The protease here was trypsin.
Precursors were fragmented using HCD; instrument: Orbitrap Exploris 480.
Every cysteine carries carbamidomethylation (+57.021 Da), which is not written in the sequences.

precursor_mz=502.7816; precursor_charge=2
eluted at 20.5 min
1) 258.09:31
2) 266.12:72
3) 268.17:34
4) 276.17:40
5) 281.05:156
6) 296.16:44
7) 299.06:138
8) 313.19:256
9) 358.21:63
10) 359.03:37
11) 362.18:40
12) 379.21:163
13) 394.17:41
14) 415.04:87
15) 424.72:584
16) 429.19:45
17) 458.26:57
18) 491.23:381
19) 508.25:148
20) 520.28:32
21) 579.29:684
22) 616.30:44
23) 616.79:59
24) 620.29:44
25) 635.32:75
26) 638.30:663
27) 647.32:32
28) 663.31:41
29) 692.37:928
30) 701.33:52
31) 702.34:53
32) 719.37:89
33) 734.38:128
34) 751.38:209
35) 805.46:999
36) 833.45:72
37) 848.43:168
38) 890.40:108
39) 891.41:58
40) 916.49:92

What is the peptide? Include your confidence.
1. AQIIAEFGR (secure, 99%)

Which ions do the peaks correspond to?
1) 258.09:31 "?"
2) 266.12:72 "?"
3) 268.17:34 "?"
4) 276.17:40 "?"
5) 281.05:156 "?"
6) 296.16:44 "b3-NH3"
7) 299.06:138 "?"
8) 313.19:256 "b3"
9) 358.21:63 "?"
10) 359.03:37 "?"
11) 362.18:40 "y3-NH3"
12) 379.21:163 "y3"
13) 394.17:41 "?"
14) 415.04:87 "?"
15) 424.72:584 "?"
16) 429.19:45 "?"
17) 458.26:57 "y8-H2O 2+"
18) 491.23:381 "y4-NH3"
19) 508.25:148 "y4"
20) 520.28:32 "?"
21) 579.29:684 "y5"
22) 616.30:44 "?"
23) 616.79:59 "?"
24) 620.29:44 "?"
25) 635.32:75 "?"
26) 638.30:663 "?"
27) 647.32:32 "?"
28) 663.31:41 "?"
29) 692.37:928 "y6"
30) 701.33:52 "?"
31) 702.34:53 "?"
32) 719.37:89 "?"
33) 734.38:128 "?"
34) 751.38:209 "?"
35) 805.46:999 "y7"
36) 833.45:72 "?"
37) 848.43:168 "?"
38) 890.40:108 "?"
39) 891.41:58 "?"
40) 916.49:92 "y8-NH3"
Probable co-eluting peptide: GVPIFPCSK/2 at m/z 502.76, with y3 (394.17) | y5 (638.30) | y6 (751.38) | y7 (848.43)